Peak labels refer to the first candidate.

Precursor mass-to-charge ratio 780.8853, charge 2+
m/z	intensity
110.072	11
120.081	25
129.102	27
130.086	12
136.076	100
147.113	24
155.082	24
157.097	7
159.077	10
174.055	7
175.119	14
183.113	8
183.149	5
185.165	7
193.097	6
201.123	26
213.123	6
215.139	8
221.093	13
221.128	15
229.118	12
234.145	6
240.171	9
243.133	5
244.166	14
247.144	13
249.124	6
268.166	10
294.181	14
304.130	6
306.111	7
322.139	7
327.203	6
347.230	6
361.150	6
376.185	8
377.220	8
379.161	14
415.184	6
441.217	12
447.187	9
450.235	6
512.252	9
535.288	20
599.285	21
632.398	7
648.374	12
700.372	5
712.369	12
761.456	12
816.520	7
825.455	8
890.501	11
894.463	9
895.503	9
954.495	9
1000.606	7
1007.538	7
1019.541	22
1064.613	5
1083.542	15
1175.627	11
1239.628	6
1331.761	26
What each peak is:
147.11  y1
294.18  y2
441.22  y3
512.25  y4
599.29  y5
712.37  y6
825.46  y7
954.50  y8
1083.54  y9
1239.63  y11
159.08  b2
322.14  b3
379.16  b4
129.10  y1-H2O
130.09  y1-NH3
377.22  y3-CH4SO
535.29  y5-CH4SO
648.37  y6-CH4SO
761.46  y7-CH4SO
890.50  y8-CH4SO
1019.54  y9-CH4SO
1175.63  y11-CH4SO
304.13  b3-H2O
361.15  b4-H2O
306.11  internal SAM[Oxidation]
415.18  internal GVEE
120.08  Imm-F
136.08  Imm-Y
Top candidate: TGYGVEELISAM[Oxidation]FK [secure, 99%]
Modifications: oxidation on M12
Molecular formula: C70H109N15O23S
Theoretical neutral mass: 1559.7541 Da
Mass error: +1.2 ppm
Matched intensity: 56%
Cleavages seen: 12 of 13
Precursor neutral mass: 1559.756 Da
Residues whose order the peaks leave open: T1-G2

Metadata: Species listed for the study: Spodoptera frugiperda and Trichoplusia ni. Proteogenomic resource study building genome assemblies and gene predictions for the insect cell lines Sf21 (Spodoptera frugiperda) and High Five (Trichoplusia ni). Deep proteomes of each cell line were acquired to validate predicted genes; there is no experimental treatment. The enzyme used for digestion was trypsin. Charge deconvolution was applied to those fragments whose charge was readable.